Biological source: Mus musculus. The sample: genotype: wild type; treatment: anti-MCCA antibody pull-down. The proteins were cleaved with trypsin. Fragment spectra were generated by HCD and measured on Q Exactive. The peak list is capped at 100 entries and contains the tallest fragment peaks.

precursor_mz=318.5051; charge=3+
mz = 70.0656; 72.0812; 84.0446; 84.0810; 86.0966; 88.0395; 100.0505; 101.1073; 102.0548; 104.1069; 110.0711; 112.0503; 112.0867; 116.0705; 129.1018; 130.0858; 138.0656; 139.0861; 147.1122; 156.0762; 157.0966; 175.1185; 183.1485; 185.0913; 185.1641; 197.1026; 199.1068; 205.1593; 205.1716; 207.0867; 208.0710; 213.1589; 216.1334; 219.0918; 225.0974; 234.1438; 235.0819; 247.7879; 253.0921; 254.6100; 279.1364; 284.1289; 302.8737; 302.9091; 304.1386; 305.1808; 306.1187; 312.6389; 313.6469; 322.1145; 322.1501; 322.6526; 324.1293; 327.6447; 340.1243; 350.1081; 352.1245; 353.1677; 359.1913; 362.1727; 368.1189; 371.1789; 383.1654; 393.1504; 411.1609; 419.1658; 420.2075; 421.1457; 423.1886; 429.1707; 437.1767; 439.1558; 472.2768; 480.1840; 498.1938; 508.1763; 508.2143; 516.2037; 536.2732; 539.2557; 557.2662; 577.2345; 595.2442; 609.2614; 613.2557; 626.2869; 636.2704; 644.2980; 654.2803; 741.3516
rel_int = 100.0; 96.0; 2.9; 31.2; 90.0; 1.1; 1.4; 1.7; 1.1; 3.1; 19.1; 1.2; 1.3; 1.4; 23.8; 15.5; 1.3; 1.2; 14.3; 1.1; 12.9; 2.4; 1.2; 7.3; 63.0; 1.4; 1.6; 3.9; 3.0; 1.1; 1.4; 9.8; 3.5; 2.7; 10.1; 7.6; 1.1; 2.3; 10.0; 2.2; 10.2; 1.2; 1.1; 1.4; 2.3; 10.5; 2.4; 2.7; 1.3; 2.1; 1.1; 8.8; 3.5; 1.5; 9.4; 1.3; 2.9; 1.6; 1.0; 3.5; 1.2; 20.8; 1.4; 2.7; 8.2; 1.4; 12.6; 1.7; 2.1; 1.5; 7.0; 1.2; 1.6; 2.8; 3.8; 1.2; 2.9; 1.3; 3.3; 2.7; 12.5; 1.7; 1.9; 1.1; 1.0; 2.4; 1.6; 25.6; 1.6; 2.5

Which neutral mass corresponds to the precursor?
952.493 Da, found by subtracting 1.00728 from the m/z and multiplying the difference by 3.

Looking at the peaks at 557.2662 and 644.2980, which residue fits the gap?
The gap amounts to 87.0318; the matching residue is serine (S) at residue mass 87.0320.

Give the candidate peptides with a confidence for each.
1. VLPSHDASK	99%

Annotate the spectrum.
70.07 -> P immonium, 72.08 -> V immonium, 84.08 -> K-NH3 immonium, 86.10 -> L/I immonium, 88.04 -> D immonium, 101.11 -> K immonium, 110.07 -> H immonium, 129.10 -> y1-H2O, 130.09 -> y1-NH3, 147.11 -> y1, 157.10 -> int. PS-CO, 185.09 -> int. PS, 185.16 -> a2, 197.10 -> int. SH-CO, 207.09 -> int. SH-H2O, 213.16 -> b2, 216.13 -> y2-H2O, 225.10 -> int. SH, 234.14 -> y2, 247.79 -> y7^3, 253.09 -> int. HD, 279.14 -> y5^2, 304.14 -> int. PSH-H2O, 305.18 -> y3, 313.65 -> y6-H2O^2, 322.11 -> int. SHD-H2O, 322.15 -> int. PSH, 322.65 -> y6^2, 324.13 -> int. HDA, 340.12 -> int. SHD, 362.17 -> y7-H2O^2, 371.18 -> y7^2, 411.16 -> int. SHDA, 420.21 -> y4, 437.18 -> int. PSHD, 508.21 -> int. PSHDA, 539.26 -> y5-H2O, 557.27 -> y5, 595.24 -> int. PSHDAS, 626.29 -> y6-H2O, 644.30 -> y6, 741.35 -> y7